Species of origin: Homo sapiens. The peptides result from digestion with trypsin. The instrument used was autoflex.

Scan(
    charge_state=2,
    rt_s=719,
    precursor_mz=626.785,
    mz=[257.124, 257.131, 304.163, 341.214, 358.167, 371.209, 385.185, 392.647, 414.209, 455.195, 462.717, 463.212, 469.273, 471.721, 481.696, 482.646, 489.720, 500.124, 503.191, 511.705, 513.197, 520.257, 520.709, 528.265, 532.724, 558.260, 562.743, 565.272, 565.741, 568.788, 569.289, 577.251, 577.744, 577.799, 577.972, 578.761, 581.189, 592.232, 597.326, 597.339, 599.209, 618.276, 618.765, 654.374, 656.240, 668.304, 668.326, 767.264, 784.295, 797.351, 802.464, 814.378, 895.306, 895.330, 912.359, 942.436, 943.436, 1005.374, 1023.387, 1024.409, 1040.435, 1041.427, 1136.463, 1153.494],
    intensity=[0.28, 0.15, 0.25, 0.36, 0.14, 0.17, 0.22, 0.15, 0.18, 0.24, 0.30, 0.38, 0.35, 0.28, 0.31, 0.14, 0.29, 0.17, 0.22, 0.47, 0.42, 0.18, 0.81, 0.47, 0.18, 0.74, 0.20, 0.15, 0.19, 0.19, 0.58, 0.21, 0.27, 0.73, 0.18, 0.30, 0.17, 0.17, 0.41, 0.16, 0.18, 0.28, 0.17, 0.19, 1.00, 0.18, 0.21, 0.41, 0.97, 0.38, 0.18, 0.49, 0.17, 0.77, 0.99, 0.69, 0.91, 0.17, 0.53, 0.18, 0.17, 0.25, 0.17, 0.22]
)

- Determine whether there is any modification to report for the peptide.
  Yes, namely phosphorylation on S7.

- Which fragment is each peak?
  304.163 (y2+), 599.209 (y4+), 656.240 (y5+), 784.295 (y6+), 392.647 (y6++), 912.359 (y7+), 1040.435 (y8+), 520.709 (y8++), 1153.494 (y9+), 577.251 (y9++), 341.214 (b3+), 469.273 (b4+), 597.339 (b5+), 414.209 (y3-H2O+), 558.260 (y5-H3PO4+), 767.264 (y6-NH3+), 814.378 (y7-H3PO4+), 895.330 (y7-NH3+), 942.436 (y8-H3PO4+), 1023.387 (y8-NH3+), 471.721 (y8-H3PO4++), 511.705 (y8-H2O++), 1136.463 (y9-NH3+), 528.265 (y9-H3PO4++), 577.799 (precursor-H3PO4++), 618.276 (precursor-NH3++), 257.124 (int(QQ))

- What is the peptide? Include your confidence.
  1. VLQQQGS[Phospho]QER 0.99

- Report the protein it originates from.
  Uncharacterized protein C11orf52 (C11orf52, Q96A22), residues 56 to 65.